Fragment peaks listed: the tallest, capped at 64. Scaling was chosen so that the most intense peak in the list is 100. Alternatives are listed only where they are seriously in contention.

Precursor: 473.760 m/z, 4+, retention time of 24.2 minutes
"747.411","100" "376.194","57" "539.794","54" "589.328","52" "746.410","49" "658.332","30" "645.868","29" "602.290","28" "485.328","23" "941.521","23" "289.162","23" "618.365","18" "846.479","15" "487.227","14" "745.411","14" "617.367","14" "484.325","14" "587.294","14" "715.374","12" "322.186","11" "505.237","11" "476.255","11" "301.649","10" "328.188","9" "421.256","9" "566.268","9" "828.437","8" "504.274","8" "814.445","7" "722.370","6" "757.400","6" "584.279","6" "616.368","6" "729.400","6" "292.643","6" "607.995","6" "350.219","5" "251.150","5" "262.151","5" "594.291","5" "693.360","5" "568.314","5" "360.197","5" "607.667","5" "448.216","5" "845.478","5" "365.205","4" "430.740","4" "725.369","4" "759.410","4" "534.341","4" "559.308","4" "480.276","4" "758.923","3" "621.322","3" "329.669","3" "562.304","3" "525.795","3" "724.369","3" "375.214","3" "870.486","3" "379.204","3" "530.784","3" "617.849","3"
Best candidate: AFRPDAVAIHVLPESGGR
Reliability: 99%
Mods: none | Molecular formula: C84H134N26O24 | Explained intensity: 58% | Cleavages seen: 13 of 17 | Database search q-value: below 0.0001 | Species: Myxococcus xanthus | Residues whose order the peaks leave open: F2-R3, P4-D5, G16-R18
Explained peaks:
ion	m/z
y3	289.16
y4	376.19
y5	505.24
y6	602.29
y6²⁺	301.65
y7	715.37
y8	814.45
y9²⁺	476.26
y11²⁺	568.31
y12²⁺	617.85
y15²⁺	759.41
y17³⁺	607.67
b3	375.21
b5	587.29
b6	658.33
b6²⁺	329.67
b7	757.40
b7²⁺	379.20
b8	828.44
b9	941.52
b10²⁺	539.79
b10³⁺	360.20
b11²⁺	589.33
b12²⁺	645.87
b14²⁺	758.92
y5-H2O	487.23
y6-H2O	584.28
y6-H2O²⁺	292.64
y11-H2O²⁺	559.31
b10-H2O²⁺	530.78
a7	729.40
int. IH	251.15
int. AIH	322.19
int. IHV	350.22
int. VAIH	421.26

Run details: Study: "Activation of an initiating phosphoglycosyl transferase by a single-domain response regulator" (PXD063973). Sample organism: Myxococcus xanthus DK 1622. Sample conditions: strain: DK1622 background; material: cells. Proteolysis: trypsin. Recorded with HCD fragmentation (instrument: Orbitrap Exploris 480).